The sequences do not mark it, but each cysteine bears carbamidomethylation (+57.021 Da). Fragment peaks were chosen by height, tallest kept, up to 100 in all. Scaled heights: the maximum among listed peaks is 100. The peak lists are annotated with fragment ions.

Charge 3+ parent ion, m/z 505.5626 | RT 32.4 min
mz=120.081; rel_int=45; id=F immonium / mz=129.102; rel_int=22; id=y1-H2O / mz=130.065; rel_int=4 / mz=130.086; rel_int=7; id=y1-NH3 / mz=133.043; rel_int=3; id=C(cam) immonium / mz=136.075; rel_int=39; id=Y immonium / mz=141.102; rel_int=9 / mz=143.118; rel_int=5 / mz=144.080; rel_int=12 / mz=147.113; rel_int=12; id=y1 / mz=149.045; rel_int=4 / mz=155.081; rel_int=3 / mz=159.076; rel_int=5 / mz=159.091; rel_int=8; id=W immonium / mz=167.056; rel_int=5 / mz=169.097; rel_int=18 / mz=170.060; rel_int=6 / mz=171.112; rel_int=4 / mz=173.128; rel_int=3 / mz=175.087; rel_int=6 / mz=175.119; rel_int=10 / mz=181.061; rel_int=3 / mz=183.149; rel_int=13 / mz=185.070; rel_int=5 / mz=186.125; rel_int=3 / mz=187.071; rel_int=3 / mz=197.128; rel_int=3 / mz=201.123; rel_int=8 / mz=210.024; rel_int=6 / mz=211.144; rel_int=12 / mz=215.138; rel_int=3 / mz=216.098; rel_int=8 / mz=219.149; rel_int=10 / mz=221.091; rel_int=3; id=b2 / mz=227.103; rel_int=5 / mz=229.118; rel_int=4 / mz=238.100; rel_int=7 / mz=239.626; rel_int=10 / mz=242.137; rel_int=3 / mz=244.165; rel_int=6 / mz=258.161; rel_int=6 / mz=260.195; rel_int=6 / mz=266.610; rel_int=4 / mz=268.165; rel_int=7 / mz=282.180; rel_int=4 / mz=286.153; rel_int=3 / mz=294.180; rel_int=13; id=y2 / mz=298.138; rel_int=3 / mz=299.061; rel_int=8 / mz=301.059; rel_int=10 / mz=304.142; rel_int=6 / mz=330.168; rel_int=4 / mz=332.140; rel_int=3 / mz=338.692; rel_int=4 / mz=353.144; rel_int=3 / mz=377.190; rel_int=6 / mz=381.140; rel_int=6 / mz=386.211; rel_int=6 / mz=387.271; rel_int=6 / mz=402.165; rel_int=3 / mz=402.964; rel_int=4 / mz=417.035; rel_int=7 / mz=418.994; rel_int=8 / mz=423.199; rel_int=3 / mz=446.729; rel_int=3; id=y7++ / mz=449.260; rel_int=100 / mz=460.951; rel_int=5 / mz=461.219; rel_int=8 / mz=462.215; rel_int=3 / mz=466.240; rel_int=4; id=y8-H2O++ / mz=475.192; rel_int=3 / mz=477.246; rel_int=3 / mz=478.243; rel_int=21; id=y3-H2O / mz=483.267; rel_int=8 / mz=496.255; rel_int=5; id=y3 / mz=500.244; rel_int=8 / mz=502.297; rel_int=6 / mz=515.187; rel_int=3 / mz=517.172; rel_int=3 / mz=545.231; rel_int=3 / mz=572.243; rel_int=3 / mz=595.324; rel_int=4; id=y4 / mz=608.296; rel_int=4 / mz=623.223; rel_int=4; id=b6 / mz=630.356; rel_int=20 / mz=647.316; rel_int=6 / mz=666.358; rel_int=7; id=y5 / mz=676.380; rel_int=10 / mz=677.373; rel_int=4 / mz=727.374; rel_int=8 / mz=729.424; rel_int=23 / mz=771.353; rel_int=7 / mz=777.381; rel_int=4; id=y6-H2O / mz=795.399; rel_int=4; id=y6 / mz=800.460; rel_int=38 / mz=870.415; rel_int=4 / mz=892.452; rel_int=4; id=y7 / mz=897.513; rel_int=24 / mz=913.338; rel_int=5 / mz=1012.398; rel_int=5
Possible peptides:
  YGANCGPEAVW(+15.99)FK | 75%
  something else | 25%
Measured neutral mass: 1513.666 Da

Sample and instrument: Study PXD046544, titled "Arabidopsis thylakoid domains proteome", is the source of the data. The sample comes from Arabidopsis thaliana. Recorded for this sample: strain: Col-0; genotype: wild type; material: thylakoid stroma lamellae fraction. Protease: trypsin. Acquisition: HCD on Q Exactive.